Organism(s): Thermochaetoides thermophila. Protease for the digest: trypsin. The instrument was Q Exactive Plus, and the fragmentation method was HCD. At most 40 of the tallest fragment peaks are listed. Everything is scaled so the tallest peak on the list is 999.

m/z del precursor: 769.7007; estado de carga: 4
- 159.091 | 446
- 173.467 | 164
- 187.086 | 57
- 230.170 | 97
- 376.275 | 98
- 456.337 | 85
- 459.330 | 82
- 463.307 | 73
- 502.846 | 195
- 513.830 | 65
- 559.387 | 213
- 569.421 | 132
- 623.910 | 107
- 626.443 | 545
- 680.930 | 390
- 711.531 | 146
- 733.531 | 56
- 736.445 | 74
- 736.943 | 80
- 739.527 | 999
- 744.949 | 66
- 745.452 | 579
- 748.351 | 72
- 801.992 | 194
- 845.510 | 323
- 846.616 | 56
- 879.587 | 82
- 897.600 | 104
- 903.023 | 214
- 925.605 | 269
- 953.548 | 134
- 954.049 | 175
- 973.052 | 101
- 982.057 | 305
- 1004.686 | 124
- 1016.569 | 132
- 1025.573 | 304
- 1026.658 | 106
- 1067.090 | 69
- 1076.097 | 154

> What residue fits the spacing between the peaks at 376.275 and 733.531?
The gap amounts to 357.256; the matching residue is lysine (K) with a TMT 6/10/11-plex tag at residue mass 357.258.

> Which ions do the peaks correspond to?
376.28 -> y1 | 733.53 -> y2 | 846.62 -> y3 | 459.33 -> y4++ | 1004.69 -> y5 | 502.85 -> y5++ | 559.39 -> y6++ | 623.91 -> y7++ | 680.93 -> y8++ | 745.45 -> y9++ | 801.99 -> y10++ | 845.51 -> y11++ | 903.02 -> y12++ | 953.55 -> y13++ | 982.06 -> y14++ | 1025.57 -> y15++ | 1076.10 -> y16++ | 456.34 -> b2 | 569.42 -> b3 | 626.44 -> b4 | 739.53 -> b5 | 925.61 -> b6 | 1026.66 -> b7 | 736.45 -> y9-H2O++ | 736.94 -> y9-NH3++ | 973.05 -> y14-H2O++ | 1016.57 -> y15-H2O++ | 1067.09 -> y16-H2O++ | 711.53 -> a5 | 159.09 -> immonium W | 230.17 -> tag ion | 954.05 -> y13++ 13C

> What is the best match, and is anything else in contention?
(tmt)-LLLGIWTSGTDSIENELSALK(tmt)K(tmt)
Probability: 0.99
Lower-ranked matches: none

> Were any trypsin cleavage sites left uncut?
Uncut after K21; total 1.

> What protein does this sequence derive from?
Uncharacterized protein (CTHT_0071830, G0SFR4, Chaetomium thermophilum), residues 89 to 110.